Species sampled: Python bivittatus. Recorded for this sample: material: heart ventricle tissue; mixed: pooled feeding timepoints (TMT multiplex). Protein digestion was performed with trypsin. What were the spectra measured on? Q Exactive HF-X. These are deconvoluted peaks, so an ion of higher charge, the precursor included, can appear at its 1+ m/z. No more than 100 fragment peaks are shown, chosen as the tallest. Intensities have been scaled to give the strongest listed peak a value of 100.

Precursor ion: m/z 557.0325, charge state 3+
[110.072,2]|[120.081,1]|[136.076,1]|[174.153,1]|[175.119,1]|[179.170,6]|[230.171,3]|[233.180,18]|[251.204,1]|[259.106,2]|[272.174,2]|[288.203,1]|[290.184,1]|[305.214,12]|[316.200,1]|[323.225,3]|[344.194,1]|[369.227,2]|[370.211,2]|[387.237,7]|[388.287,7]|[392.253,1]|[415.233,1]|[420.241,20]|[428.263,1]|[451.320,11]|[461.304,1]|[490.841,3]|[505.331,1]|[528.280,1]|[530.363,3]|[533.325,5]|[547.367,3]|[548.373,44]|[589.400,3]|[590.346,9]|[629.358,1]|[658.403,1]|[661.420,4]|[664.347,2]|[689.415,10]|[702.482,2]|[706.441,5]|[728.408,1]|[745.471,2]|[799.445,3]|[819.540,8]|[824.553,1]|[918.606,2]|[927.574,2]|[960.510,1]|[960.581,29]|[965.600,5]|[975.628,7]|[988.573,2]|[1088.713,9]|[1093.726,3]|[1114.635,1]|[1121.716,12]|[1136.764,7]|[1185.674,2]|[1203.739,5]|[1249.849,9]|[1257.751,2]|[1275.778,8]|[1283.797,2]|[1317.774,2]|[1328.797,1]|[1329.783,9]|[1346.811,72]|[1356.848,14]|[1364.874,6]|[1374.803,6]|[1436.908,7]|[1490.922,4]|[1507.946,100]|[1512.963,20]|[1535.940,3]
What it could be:
* [+304.2071]-DIGVK[+304.2071]PK[+304.2071] (0.99)
Modified residues: a TMTpro tag on the N-terminus, a TMTpro tag on K5 and a TMTpro tag on K7 | Formula: C58[13C]21H136N12[15N]6O19 | Monoisotopic mass: 1668.0756 Da | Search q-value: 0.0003 | Species: Python bivittatus | Precursor neutral mass: 1668.076 Da | Order not fixed by the main ion series: none
Peak annotations: whole tag 305.214 | b1+ 420.241 | y1+ 451.320 | y3++ 490.841 | a2+ 505.331 | y2-H2O+ 530.363 | b2+ 533.325 | y2+ 548.373 | int. GVK[+304.2071] 589.400 | b3+ 590.346 | a4+ 661.420 | b4+ 689.415 | int. IGVK[+304.2071] 702.482 | a5+ 1093.726 | b5+ 1121.716 | y5+ 1136.764 | y6+ 1249.849